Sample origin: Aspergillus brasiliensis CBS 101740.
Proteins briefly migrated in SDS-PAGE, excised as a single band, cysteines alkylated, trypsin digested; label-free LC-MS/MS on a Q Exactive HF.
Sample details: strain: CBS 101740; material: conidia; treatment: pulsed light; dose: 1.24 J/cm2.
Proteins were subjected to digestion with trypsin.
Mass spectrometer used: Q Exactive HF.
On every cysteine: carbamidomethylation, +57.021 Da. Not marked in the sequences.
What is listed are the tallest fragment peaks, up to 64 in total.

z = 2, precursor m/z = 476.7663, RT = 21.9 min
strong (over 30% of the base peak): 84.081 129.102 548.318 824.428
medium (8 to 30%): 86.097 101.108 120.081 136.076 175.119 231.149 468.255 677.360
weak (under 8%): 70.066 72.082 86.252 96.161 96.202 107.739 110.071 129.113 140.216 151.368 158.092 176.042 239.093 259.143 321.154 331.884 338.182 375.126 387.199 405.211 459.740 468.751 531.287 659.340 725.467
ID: KFEPLYR
Estimated confidence: 99%
PTMs: none
Molecular formula: C46H69N11O11
Theoretical neutral mass: 951.5178 Da
Error: +0.3 ppm
Share of listed intensity explained: 67%
Bonds covered: 5 of 6
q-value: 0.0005
Protein: 40S ribosomal protein S24 (ASPBRDRAFT_48888, A0A1L9U4J4)
Taxon: Aspergillus brasiliensis
Stretches of unproven order: P4-L5
Assigned peaks:
  70.066 immonium P
  84.081 immonium K-NH3
  86.097 immonium L/I
  101.108 a1
  120.081 immonium F
  129.113 immonium R
  136.076 immonium Y
  158.092 y1-NH3
  175.119 y1
  259.143 b2-NH3
  321.154 y2-NH3
  338.182 y2
  387.199 b3-H2O
  405.211 b3
  468.255 precursor-NH3++
  531.287 y4-NH3
  548.318 y4
  677.360 y5
  824.428 y6